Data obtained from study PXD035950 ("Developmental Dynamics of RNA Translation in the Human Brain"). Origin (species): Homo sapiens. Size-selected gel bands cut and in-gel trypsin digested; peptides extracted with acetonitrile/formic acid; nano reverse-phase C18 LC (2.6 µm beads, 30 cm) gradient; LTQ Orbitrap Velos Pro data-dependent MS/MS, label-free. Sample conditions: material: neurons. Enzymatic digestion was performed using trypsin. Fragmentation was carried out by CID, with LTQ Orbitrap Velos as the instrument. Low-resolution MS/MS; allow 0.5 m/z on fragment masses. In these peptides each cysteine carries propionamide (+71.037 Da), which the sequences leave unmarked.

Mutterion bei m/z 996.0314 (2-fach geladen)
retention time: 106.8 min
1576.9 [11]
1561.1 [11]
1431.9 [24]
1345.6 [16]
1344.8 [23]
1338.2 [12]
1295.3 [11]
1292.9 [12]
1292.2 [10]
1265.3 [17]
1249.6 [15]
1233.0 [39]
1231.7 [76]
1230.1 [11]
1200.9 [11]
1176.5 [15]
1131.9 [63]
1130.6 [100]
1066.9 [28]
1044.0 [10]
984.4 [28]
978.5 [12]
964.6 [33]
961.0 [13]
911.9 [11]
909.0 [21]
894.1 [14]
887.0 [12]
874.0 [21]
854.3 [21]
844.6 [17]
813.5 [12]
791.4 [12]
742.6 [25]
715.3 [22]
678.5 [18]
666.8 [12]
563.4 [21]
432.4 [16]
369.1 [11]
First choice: AGGVFQSITPIEIDM(+15.99)IVGK (almost certain, 99%)
PTMs: oxidation on M15 | Formula: C89H147N21O28S | Error: +1.9 ppm | Explained intensity: 44% | Cleavages seen: 9 of 18 | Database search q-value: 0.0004 | From protein: Profilin-2 (PFN2, P35080) | Position in protein: 36-54 | Neutral mass: 1990.048 Da
Peak assignments: 432.4 b5; 563.4 y5; 678.5 y6; 742.6 b8-H2O; 791.4 y7; 844.6 b9-NH3; 854.3 y15^2; 1130.6 y10; 1200.9 b12; 1231.7 y11; 1344.8 y12; 1345.6 y12 13C; 1431.9 y13